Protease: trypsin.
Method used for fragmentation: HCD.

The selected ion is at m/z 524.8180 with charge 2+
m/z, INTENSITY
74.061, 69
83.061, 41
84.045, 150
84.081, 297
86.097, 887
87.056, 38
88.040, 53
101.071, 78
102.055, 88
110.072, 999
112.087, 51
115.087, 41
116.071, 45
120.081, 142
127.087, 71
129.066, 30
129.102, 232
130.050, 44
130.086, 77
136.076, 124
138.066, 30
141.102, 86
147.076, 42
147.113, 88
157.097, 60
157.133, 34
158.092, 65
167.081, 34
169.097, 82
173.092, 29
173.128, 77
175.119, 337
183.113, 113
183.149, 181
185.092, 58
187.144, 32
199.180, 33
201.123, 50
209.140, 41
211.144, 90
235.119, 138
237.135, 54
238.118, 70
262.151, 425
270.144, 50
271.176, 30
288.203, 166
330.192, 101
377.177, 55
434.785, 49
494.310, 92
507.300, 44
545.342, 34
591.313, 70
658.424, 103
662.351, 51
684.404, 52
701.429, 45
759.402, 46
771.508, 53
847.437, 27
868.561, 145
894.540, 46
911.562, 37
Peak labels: no ion series assigned
Possible sequences: not identified